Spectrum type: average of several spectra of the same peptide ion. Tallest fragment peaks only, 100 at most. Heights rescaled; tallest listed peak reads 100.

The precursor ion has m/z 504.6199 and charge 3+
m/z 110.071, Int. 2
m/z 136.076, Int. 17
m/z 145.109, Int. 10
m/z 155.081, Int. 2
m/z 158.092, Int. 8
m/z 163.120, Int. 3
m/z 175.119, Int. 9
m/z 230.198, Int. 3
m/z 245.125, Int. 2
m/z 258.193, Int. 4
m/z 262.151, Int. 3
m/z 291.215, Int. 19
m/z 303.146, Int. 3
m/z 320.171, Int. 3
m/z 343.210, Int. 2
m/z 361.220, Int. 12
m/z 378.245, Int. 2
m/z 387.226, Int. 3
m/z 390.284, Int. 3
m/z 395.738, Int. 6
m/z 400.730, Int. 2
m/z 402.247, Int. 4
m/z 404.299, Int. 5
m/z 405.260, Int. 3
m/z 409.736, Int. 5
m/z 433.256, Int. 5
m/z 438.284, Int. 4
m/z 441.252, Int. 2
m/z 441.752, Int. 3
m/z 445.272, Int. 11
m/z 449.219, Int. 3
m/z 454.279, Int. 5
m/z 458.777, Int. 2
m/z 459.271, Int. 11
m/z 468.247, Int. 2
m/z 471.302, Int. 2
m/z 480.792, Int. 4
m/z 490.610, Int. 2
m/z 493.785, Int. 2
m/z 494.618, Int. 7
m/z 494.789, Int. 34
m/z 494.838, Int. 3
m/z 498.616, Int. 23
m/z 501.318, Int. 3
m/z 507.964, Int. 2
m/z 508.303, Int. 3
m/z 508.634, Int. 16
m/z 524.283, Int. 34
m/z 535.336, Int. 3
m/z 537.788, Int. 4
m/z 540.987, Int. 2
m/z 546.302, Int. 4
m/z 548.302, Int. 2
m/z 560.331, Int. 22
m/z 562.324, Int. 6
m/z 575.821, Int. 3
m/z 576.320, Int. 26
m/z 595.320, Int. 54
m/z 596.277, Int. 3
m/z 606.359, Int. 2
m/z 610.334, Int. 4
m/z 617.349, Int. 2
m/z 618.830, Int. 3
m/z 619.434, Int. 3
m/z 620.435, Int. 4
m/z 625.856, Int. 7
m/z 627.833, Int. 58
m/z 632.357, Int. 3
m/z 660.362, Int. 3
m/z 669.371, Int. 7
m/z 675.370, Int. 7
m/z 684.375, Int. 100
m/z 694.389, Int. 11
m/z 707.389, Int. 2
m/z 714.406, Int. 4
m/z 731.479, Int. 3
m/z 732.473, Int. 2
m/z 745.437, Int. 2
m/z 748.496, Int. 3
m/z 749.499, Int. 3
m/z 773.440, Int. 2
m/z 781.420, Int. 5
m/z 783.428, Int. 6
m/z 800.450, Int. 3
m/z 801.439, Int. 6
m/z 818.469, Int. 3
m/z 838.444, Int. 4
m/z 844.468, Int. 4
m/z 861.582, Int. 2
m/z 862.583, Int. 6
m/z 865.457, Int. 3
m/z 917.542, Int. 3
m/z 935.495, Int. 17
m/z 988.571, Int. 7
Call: [iTRAQ4plex]-LYRPGSVAYVSR
Confidence in the match: firm
Mods: an iTRAQ 4-plex tag on the N-terminus
Elemental formula: C66[13C]3H110N19[15N]O18
Backbone bonds with an ion: 11 of 11
Peak assignments: immonium Y = 136.076 | whole tag = 145.109 | int. PG = 155.081 | y1-NH3 = 158.092 | y1 = 175.119 | a1 = 230.198 | y2-NH3 = 245.125 | b1 = 258.193 | y2 = 262.151 | int. YR = 320.171 | y3-H2O = 343.210 | y3 = 361.220 | b6-H2O²⁺ = 400.730 | b6²⁺ = 409.736 | b7²⁺ = 459.271 | y9²⁺ = 468.247 | b8²⁺ = 494.789 | p-H2O³⁺ = 498.616 | y4 = 524.283 | y10-NH3²⁺ = 537.788 | y10²⁺ = 546.302 | b3-NH3 = 560.331 | b9²⁺ = 576.320 | y5 = 595.320 | y11-H2O²⁺ = 618.830 | b10²⁺ = 625.856 | y11²⁺ = 627.833 | b11-H2O²⁺ = 660.362 | b11²⁺ = 669.371 | y6 = 694.389 | b5-NH3 = 714.406 | y7 = 781.420 | b6-H2O = 800.450 | b6-NH3 = 801.439 | b6 = 818.469 | y8 = 838.444 | b7 = 917.542 | y9 = 935.495 | b8 = 988.571

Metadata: The sample analysed here came from Plasmodium falciparum. Fragmented using HCD.